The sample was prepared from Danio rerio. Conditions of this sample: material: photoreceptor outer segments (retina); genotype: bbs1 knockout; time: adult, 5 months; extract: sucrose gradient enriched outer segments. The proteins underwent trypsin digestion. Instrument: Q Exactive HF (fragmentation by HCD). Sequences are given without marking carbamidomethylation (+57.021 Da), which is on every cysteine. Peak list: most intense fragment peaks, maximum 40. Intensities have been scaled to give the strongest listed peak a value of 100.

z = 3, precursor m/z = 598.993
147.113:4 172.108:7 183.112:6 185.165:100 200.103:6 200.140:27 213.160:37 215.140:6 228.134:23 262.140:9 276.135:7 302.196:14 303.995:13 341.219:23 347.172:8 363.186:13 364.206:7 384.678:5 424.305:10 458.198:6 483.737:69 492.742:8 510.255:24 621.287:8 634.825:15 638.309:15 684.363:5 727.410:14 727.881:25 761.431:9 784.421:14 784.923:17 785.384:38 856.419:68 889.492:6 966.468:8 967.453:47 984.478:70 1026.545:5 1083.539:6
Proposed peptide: NLISVGGQHQGVYGLPR
Assignment confidence: 90%
Modifications: none
Elemental formula: C79H127N25O23
Calculated monoisotopic mass: 1793.9537 Da
Matched intensity: 21%
Cleavages seen: 7 of 16
Source protein: Palmitoyl-protein thioesterase 1 (ppt1, F1R8J6)
Protein positions: 132-148
Protein's organism: Danio rerio
Annotated peaks:
147.113 4 ?
172.108 7 ?
183.112 6 ?
185.165 100 ?
200.103 6 ?
200.140 27 a2
213.160 37 ?
215.140 6 ?
228.134 23 b2
262.140 9 ?
276.135 7 ?
302.196 14 ?
303.995 13 ?
341.219 23 b3
347.172 8 ?
363.186 13 ?
364.206 7 ?
384.678 5 ?
424.305 10 ?
458.198 6 ?
483.737 69 ?
492.742 8 ?
510.255 24 ?
621.287 8 ?
634.825 15 y12++
638.309 15 ?
684.363 5 y13++
727.410 14 ?
727.881 25 y14++
761.431 9 y7
784.421 14 y15++
784.923 17 y15++ M+1
785.384 38 ?
856.419 68 ?
889.492 6 y8
966.468 8 ?
967.453 47 ?
984.478 70 ?
1026.545 5 y9
1083.539 6 ?
Looks chimeric with: LVQAFQFTDK, 2+, precursor 598.82. Ions: y1 147.11, b2 213.16, y2 262.14, y3 363.19, y4 510.26, y6 785.38, y7 856.42, y8 984.48